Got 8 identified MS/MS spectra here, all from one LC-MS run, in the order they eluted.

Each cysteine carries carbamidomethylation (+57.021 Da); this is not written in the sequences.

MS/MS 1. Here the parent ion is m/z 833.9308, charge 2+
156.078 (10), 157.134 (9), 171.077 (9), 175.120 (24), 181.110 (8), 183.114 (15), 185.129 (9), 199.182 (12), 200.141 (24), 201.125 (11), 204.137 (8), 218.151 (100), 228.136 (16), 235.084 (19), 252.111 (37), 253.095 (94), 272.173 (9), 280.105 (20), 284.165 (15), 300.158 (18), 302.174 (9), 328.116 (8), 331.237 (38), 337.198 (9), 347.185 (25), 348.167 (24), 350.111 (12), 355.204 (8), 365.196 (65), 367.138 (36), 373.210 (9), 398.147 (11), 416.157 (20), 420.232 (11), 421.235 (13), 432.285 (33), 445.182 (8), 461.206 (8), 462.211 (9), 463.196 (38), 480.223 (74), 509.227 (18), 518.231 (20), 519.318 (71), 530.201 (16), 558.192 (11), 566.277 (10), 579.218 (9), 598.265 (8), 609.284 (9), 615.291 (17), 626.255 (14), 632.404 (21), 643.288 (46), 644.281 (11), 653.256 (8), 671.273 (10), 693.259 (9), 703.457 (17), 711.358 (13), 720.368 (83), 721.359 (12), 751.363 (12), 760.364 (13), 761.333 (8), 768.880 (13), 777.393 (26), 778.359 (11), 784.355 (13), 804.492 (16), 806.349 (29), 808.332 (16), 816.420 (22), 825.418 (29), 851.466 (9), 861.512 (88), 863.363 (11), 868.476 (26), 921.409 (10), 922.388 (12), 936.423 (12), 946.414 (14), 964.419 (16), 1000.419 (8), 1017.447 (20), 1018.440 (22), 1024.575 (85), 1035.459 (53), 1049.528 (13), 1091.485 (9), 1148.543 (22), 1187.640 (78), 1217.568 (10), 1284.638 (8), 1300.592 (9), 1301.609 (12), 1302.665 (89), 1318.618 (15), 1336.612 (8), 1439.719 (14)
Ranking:
  INHDYYGTAISTLAK (prob. 99%)
Error: +6.5 ppm
Backbone bonds with an ion: 13 of 14
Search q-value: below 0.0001
Organism: Bombyx mori
Order not shown by the fragments: A14-K15
What each peak is:
y2: 218.151
y3: 331.237
y4: 432.285
y5: 519.318
y6: 632.404
y8: 804.492
y9: 861.512
y10: 1024.575
y11: 1187.640
y12: 1302.665
y13: 1439.719
y13++: 720.368
y14++: 777.393
b2: 228.136
b3: 365.196
b4: 480.223
b5: 643.288
b6: 806.349
b8: 964.419
b9: 1035.459
b9++: 518.231
b10: 1148.543
y2-NH3: 201.125
y13-H2O++: 711.358
y14-NH3++: 768.880
b3-H2O: 347.185
b3-NH3: 348.167
b4-H2O: 462.211
b4-NH3: 463.196
b5-NH3: 626.255
b8-H2O: 946.414
b9-H2O: 1017.447
b9-NH3: 1018.440
b9-H2O++: 509.227
b11-H2O: 1217.568
b11-H2O++: 609.284
b12-H2O: 1318.618
a2: 200.141
a3: 337.198
a5: 615.291
a6: 778.359
a8: 936.423
parent-NH3++: 825.418
AI-CO internal: 157.134
AI internal: 185.129
NH internal: 252.111
HD internal: 253.095
IST-H2O internal: 284.165
IST internal: 302.174
NHD internal: 367.138
TAIS internal: 373.210
HDY internal: 416.157
NHDY internal: 530.201

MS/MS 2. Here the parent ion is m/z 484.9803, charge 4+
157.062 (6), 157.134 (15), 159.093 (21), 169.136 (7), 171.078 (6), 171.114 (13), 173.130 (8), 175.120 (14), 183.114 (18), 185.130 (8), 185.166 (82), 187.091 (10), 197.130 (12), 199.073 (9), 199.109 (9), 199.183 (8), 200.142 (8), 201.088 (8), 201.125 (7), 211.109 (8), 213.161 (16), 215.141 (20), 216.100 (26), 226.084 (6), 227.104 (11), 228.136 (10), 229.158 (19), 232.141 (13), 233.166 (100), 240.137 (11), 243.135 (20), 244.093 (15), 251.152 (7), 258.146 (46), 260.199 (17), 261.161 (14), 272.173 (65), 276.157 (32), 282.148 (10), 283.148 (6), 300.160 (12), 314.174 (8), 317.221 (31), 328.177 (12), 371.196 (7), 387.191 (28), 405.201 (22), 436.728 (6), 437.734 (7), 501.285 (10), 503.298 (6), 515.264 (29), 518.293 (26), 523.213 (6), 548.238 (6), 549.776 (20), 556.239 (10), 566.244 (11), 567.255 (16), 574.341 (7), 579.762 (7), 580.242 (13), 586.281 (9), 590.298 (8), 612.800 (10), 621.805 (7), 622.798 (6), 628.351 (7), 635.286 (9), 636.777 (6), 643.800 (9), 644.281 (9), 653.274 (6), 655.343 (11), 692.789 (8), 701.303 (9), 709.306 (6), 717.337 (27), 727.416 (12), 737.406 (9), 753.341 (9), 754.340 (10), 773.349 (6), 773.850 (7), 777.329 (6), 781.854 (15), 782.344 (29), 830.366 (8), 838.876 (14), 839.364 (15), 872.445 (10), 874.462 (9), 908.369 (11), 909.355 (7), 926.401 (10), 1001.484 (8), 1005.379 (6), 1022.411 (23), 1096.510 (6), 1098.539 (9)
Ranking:
  FLNEFDRDMNHLEEK (prob. 99%)
Error: +7.0 ppm
Backbone bonds with an ion: 9 of 14
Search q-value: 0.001
Organism: Bombyx mori
Order not shown by the fragments: F1-L2, R7-N10, E14-K15
What each peak is:
y2: 276.157
y3: 405.201
y4: 518.293
y5: 655.343
y5++: 328.177
y9++: 586.281
y10++: 643.800
y11++: 717.337
y12++: 781.854
y13++: 838.876
b2: 261.161
y2-H2O: 258.146
y3-H2O: 387.191
y10-NH3++: 635.286
y12-NH3++: 773.349
y13-NH3++: 830.366
b11-H2O++: 701.303
a2: 233.166
y12-NH3++ M+1: 773.850

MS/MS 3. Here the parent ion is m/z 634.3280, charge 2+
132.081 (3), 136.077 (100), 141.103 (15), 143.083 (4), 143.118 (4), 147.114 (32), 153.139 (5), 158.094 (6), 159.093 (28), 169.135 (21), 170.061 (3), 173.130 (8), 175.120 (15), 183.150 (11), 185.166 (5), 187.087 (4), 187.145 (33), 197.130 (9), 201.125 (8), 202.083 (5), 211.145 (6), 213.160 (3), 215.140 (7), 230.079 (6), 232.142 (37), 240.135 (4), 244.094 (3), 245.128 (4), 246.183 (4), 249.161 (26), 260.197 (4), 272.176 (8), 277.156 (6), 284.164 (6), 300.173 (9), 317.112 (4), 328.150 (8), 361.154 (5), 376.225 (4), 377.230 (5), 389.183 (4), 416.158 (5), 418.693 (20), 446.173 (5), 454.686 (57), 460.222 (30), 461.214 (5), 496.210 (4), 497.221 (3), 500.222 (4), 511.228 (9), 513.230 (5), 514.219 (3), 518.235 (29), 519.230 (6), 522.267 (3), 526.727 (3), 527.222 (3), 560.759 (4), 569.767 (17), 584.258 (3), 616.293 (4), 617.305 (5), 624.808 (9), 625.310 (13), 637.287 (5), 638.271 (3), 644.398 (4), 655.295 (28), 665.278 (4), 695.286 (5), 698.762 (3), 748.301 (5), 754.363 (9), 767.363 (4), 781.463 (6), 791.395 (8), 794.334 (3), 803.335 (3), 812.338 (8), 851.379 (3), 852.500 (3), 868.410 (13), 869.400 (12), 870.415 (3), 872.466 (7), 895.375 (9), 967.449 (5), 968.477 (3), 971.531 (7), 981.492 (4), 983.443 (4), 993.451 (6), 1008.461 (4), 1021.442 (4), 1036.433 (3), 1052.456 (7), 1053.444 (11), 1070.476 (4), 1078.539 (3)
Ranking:
  NDWAHAAELIK (prob. 90%)
Error: +4.5 ppm
Backbone bonds with an ion: 7 of 10
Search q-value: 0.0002
Organism: Bombyx mori
Order not shown by the fragments: N1-D2, A6-E8
What each peak is:
y1: 147.114
y2: 260.197
y6: 644.398
y7: 781.463
y8: 852.500
b2: 230.079
b3: 416.158
b8: 895.375
b9: 1008.461
a2: 202.083
W immonium: 159.093

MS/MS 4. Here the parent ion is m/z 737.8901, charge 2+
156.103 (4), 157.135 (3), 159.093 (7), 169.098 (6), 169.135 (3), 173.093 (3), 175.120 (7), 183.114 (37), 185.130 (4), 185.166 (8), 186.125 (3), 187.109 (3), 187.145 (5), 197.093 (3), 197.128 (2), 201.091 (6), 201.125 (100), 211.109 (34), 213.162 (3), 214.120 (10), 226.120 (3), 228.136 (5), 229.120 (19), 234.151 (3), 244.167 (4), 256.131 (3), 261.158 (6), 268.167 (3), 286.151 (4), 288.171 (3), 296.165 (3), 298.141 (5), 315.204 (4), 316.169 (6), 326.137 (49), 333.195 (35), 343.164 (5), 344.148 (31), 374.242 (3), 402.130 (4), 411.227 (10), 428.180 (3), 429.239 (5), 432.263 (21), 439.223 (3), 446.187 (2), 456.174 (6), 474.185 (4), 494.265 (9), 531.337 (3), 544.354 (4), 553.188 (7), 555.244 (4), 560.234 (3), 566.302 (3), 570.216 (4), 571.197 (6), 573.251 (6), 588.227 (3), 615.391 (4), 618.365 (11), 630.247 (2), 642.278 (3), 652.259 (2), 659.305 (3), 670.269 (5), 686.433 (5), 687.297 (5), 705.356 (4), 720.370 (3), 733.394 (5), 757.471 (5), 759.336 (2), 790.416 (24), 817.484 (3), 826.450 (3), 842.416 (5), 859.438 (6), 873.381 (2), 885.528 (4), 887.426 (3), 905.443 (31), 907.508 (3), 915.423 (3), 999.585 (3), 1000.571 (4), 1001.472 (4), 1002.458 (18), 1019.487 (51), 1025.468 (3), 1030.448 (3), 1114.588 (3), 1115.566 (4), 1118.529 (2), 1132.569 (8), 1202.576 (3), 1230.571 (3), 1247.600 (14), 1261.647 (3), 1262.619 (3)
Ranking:
  VNFDNGAAAAGLINK (prob. 90%)
Error: +5.5 ppm
Backbone bonds with an ion: 10 of 14
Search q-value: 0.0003
Organism: Bombyx mori
Order not shown by the fragments: V1-N2, G6-A7, G11-L12, N14-K15
What each peak is:
y2: 261.158
y3: 374.242
y5: 544.354
y6: 615.391
y7: 686.433
y8: 757.471
y10: 885.528
y11: 999.585
y12: 1114.588
y13: 1261.647
b2: 214.120
b2-NH3: 197.093
b6-NH3: 630.247
a2: 186.125
a3: 333.195

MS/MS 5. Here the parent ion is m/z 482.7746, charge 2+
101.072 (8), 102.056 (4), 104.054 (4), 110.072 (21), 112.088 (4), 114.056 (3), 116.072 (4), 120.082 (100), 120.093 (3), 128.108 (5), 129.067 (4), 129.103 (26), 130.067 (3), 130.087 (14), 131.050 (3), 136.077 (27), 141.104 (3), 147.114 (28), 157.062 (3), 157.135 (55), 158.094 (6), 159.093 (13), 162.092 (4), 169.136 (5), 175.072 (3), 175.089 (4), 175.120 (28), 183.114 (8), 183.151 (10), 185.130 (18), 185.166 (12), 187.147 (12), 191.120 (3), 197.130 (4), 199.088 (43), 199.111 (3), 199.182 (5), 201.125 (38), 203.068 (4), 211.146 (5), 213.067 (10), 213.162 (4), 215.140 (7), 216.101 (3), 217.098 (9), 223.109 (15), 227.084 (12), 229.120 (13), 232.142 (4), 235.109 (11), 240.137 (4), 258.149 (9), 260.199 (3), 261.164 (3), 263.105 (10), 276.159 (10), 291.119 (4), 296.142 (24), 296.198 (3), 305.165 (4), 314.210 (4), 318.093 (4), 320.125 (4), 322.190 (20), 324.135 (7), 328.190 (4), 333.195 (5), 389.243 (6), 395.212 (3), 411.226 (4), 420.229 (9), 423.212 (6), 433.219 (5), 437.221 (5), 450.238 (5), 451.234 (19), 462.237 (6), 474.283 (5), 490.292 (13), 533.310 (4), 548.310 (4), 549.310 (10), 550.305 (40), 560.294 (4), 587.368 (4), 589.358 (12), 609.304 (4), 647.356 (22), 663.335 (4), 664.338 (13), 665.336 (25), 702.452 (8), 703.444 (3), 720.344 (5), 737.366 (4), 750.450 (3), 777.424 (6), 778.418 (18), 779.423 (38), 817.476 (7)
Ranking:
  FDIVTLEK (prob. 99%)
Error: +7.2 ppm
Backbone bonds with an ion: 7 of 7
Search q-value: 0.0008
Organism: Bombyx mori
Order not shown by the fragments: none
What each peak is:
y1: 147.114
y2: 276.159
y3: 389.243
y4: 490.292
y5: 589.358
y6: 702.452
y7: 817.476
b2: 263.105
y1-H2O: 129.103
y1-NH3: 130.087
y2-H2O: 258.149
a2: 235.109
IVT-H2O internal: 296.198
IVT internal: 314.210
DIV internal: 328.190
E immonium: 102.056
F immonium: 120.082

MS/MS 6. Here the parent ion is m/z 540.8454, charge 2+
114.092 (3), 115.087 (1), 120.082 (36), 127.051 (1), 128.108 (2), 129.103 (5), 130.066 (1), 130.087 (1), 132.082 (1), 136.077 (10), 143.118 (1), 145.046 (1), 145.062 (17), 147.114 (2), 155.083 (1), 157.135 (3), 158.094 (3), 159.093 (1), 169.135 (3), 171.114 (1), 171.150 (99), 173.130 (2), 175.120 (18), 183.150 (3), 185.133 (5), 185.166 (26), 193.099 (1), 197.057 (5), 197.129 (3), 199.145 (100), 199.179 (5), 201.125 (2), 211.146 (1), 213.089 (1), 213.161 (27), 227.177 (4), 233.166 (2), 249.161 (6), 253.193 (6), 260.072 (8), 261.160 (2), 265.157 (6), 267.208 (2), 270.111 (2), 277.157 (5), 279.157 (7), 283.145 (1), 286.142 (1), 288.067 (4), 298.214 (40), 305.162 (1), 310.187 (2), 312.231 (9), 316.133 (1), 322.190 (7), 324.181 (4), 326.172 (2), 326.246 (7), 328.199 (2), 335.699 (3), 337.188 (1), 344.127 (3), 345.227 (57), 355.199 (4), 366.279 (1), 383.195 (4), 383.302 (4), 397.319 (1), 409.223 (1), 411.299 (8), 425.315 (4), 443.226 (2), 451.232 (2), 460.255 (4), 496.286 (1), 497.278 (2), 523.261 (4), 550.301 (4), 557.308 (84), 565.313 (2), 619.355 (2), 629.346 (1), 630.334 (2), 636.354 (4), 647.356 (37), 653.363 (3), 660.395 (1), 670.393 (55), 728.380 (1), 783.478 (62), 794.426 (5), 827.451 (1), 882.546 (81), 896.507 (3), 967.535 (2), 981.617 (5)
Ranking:
  VVVILPDGIR (prob. 99%)
Error: +5.5 ppm
Backbone bonds with an ion: 8 of 9
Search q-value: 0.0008
Organism: Bombyx mori
Order not shown by the fragments: G8-I9
What each peak is:
y1: 175.120
y3: 345.227
y4: 460.255
y5: 557.308
y5++: 279.157
y6: 670.393
y6++: 335.699
y7: 783.478
y8: 882.546
y9: 981.617
b2: 199.145
b3: 298.214
b4: 411.299
y1-NH3: 158.094
y3-NH3: 328.199
y4-NH3: 443.226
y6-NH3: 653.363
a2: 171.150
a4: 383.302
GI-CO internal: 143.118
GI internal: 171.114
LP-CO internal: 183.150
VI-CO internal: 185.166
LP internal: 211.146
PD internal: 213.089
VI internal: 213.161
IL internal: 227.177
PDG internal: 270.111
DGI internal: 286.142
VVI internal: 312.231
LPD internal: 326.172
VIL internal: 326.246
LPDG internal: 383.195
VVIL internal: 425.315

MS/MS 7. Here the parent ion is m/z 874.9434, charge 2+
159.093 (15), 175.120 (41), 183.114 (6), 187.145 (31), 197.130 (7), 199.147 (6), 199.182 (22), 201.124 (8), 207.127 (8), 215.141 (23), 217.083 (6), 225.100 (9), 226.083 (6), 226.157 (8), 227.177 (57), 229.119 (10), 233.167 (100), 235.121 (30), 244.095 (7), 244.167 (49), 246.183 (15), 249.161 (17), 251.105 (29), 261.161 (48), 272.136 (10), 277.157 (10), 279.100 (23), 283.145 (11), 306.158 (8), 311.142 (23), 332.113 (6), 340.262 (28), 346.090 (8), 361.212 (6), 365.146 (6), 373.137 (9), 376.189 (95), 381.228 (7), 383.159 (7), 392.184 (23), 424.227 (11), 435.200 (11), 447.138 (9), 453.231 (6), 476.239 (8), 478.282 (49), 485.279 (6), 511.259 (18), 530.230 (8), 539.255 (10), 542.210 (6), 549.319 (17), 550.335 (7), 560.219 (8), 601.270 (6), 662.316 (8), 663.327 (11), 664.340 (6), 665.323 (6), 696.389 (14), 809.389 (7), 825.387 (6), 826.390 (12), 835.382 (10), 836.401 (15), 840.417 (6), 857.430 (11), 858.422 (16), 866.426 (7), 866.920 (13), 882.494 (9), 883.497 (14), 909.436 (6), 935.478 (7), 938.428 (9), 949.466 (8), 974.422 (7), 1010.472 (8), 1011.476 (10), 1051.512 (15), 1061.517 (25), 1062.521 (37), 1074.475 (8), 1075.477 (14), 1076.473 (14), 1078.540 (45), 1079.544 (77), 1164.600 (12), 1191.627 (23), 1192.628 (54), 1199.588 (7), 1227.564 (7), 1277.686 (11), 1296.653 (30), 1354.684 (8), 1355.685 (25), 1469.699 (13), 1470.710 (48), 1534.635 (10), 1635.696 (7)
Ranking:
  ENEVLLLENDELYR (prob. 90%)
Error: +5.4 ppm
Backbone bonds with an ion: 8 of 13
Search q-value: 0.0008
Order not shown by the fragments: E1-N2, N9-Y13
What each peak is:
y1: 175.120
y6: 809.389
y7: 938.428
y8: 1051.512
y9: 1164.600
y10: 1277.686
b2: 244.095
b3: 373.137
b2-H2O: 226.083
parent-NH3++: 866.426
Probable co-eluting peptide: ITDDDLTM(ox)YWDDVK (2+, m/z 873.39): b2 215.141, y2 246.183, y3 361.212, y4 476.239, y5 662.316, y6 825.387

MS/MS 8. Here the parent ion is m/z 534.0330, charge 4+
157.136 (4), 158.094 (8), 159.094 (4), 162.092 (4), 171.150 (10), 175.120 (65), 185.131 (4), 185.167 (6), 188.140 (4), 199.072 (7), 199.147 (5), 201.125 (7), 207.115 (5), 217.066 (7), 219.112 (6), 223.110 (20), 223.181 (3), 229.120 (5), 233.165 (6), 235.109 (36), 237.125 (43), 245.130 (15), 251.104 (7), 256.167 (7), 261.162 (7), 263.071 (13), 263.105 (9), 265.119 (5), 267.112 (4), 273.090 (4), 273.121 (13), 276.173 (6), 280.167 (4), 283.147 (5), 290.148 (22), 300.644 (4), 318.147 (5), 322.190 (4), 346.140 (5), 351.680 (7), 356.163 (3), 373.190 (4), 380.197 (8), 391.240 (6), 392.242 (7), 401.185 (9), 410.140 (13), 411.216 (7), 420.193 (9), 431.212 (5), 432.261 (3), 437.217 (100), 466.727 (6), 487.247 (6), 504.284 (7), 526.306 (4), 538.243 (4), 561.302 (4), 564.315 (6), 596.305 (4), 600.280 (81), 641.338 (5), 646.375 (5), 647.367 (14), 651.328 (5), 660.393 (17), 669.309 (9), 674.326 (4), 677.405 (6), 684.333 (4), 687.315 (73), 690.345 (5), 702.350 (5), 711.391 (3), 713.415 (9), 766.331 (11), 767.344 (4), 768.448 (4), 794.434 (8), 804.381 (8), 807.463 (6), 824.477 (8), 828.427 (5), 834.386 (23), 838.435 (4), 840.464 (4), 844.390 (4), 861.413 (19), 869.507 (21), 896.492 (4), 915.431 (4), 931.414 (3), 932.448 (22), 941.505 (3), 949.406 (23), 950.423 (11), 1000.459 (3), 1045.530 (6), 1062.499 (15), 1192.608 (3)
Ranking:
  TYLEHLAIFLAGNEEREK (prob. 90%)
Error: +5.9 ppm
Backbone bonds with an ion: 10 of 17
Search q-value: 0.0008
Organism: Bombyx mori
Order not shown by the fragments: T1-Y2, L3-A7, R16-K18
What each peak is:
y3: 432.261
y4: 561.302
y5: 690.345
y6: 804.381
y7: 861.413
y7++: 431.212
y8: 932.448
y8++: 466.727
y9: 1045.530
y10: 1192.608
b2: 265.119
b7: 828.427
b8: 941.505
y7-NH3: 844.390
y8-NH3: 915.431
a2: 237.125

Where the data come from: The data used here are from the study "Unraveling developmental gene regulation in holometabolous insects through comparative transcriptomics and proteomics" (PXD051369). Organism(s): Bombyx mori. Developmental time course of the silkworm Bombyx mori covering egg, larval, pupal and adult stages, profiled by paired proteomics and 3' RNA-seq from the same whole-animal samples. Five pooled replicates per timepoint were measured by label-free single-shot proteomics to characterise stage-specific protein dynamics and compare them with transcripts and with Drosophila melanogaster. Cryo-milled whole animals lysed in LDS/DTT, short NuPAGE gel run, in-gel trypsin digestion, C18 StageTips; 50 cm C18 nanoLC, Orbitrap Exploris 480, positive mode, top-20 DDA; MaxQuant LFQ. Recorded for this sample: material: whole animal; time: egg, freshly laid (white); stage: egg. Digestion of the proteins employed trypsin. MS instrument: Orbitrap Exploris 480 | fragmentation: HCD.